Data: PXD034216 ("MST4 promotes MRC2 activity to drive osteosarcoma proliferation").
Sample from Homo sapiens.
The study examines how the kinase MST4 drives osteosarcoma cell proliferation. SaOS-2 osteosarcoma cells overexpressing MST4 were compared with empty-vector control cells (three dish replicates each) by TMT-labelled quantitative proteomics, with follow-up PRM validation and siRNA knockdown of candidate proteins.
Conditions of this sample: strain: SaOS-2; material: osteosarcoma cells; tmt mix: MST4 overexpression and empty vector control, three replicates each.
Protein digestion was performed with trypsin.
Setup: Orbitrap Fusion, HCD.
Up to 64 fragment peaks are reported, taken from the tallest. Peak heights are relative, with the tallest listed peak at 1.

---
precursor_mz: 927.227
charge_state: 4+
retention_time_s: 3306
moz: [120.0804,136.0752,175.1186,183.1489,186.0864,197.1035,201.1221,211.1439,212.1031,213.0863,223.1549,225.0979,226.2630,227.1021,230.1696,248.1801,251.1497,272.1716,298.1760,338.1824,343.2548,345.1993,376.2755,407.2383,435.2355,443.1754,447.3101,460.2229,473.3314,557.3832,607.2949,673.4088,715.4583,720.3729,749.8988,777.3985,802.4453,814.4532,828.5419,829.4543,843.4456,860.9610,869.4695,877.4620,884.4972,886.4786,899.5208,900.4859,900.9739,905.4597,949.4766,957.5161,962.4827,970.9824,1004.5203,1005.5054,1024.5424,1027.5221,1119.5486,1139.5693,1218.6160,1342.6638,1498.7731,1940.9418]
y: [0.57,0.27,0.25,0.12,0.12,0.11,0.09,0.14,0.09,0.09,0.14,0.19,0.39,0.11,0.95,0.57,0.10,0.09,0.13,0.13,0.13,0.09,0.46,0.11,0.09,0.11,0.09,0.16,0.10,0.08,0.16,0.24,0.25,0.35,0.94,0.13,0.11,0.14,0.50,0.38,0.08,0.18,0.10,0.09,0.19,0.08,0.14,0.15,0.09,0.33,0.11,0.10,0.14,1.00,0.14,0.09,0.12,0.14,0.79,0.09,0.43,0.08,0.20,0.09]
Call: [TMT6plex]-DDFLGQVDVPLSHLPTEDPTMERPYTFK[TMT6plex]
Probability: 99%
Competing matches: none
Chemical formula: C162[13C]8H259N37[15N]2O51S
Intensity explained: 65%
Backbone bonds with an ion: 15 of 27
Protein: E3 ubiquitin-protein ligase NEDD4-like (NEDD4L, Q96PU5)
Residues: 102-129
Order not shown by the fragments: P10-L11, S12-H13, P15-D18, P19-R23, P24-F27
Labelled peaks:
120.0804 immonium F
136.0752 immonium Y
183.1489 int PL-CO
186.0864 int GQ
197.1035 int SH-CO
201.1221 int LS
211.1439 int PL
213.0863 int DP
223.1549 int HL-CO
225.0979 int SH
230.1696 cleaved tag
251.1497 int HL
298.1760 int PLS
338.1824 int LSH
345.1993 b1
376.2755 y1
435.2355 int PLSH
443.1754 int PTED
460.2229 b2
607.2949 b3
720.3729 b4
749.8988 y10^2+
777.3985 b5
877.4620 a6
884.4972 y5
905.4597 b6
970.9824 y14^2+
1004.5203 b7
1027.5221 y15^2+
1119.5486 b8
1139.5693 y17^2+
1218.6160 b9
1342.6638 y21-H2O^2+
1498.7731 y10
1940.9418 y14